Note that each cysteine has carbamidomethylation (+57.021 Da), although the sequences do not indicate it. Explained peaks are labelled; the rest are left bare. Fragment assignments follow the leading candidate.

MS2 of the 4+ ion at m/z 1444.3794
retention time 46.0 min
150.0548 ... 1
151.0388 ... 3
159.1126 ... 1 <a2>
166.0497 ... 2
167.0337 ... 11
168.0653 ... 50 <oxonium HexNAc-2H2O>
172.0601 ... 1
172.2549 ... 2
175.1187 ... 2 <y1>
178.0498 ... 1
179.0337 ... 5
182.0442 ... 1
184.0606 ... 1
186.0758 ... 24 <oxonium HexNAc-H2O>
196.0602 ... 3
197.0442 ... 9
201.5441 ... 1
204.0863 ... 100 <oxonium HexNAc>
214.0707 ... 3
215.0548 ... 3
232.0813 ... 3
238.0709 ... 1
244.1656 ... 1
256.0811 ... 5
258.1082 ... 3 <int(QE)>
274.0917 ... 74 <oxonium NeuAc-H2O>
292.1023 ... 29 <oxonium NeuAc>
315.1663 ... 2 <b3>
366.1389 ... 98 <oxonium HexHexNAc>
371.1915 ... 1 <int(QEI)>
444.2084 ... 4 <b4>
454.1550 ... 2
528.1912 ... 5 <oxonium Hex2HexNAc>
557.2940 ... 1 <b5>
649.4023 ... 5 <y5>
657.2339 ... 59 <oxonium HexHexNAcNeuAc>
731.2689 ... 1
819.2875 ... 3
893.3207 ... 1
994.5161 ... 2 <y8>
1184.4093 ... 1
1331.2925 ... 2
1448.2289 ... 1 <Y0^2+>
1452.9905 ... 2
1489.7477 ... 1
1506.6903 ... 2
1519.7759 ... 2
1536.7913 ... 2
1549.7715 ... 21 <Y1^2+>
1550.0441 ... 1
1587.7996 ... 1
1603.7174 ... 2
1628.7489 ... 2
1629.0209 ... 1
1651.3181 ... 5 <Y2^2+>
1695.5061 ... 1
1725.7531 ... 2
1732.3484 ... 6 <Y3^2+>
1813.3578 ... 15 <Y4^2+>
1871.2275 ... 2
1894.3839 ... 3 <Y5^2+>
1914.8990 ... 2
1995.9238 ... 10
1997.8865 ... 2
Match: SVQEIQATFFYFTPNKTEDTIFLR, glycosylated (about 2879 Da of glycan, composition uncertain) (confidence 90%)
Neutral mass: 5773.488 Da

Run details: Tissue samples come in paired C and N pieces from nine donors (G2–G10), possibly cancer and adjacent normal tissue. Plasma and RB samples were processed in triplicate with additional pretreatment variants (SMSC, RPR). The sample: material: plasma. Proteolysis was carried out with trypsin. Precursor fragmentation: HCD.